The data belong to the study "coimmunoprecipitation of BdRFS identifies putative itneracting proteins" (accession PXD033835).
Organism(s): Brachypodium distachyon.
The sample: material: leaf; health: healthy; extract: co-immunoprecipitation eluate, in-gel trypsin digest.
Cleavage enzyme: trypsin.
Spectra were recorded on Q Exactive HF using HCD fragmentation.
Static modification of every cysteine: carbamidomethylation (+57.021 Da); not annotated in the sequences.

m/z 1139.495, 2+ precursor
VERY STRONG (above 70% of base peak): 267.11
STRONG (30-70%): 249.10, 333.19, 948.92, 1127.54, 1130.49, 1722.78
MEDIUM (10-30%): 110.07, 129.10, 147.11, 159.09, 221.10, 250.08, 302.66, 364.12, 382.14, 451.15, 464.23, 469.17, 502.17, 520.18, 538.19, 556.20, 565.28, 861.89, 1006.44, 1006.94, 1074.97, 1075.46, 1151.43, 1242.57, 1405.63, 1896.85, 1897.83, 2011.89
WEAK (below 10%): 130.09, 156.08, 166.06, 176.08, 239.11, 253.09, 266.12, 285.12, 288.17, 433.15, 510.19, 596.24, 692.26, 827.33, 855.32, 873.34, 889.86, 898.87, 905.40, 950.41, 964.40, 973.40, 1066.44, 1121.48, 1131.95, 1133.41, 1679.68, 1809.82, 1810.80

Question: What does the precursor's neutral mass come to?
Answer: The calculation (m/z − 1.00728) × 2 returns 2276.975 Da.

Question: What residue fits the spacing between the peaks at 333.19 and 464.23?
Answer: Observed 131.04, residue mass 131.04, matched to methionine (M).

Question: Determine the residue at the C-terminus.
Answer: Lysine (K).

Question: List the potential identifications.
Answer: EHN(+0.98)SSPGYYDGRYWTMWK
Estimated confidence: 99%

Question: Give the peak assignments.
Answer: y1 = 147.11 | y2 = 333.19 | y3 = 464.23 | y4 = 565.28 | y8 = 1127.54 | y9 = 1242.57 | y10 = 1405.63 | y13 = 1722.78 | y13++ = 861.89 | y14 = 1809.82 | y14++ = 905.40 | y15 = 1896.85 | y15++ = 948.92 | y16 = 2011.89 | y16++ = 1006.44 | y17++ = 1074.97 | b2 = 267.11 | b3 = 382.14 | b4 = 469.17 | b5 = 556.20 | b8 = 873.34 | b10 = 1151.43 | b16++ = 973.40 | b17++ = 1066.44 | y1-H2O = 129.10 | y1-NH3 = 130.09 | b2-H2O = 249.10 | b3-H2O = 364.12 | b4-H2O = 451.15 | b5-H2O = 538.19 | b7-H2O = 692.26 | b8-H2O = 855.32 | b9-NH3++ = 510.19 | b10-H2O = 1133.41 | b15-H2O++ = 898.87 | b16-H2O++ = 964.40 | a2 = 239.11 | p-H2O++ = 1130.49 | internal-HN(+0.98) = 253.09 | internal-PGYYD = 596.24 | imm. H = 110.07 | imm. W = 159.09 | y16++ 13C = 1006.94

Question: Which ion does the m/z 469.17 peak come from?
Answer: m/z 469.17 is assigned as b4, that is, the first 4 residues (EHNS), charge 1+.

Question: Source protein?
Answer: Ribulose bisphosphate carboxylase small subunit, chloroplastic (LOC100840557, I1IIT7), residues 100 to 117 (shared; other genes: 1).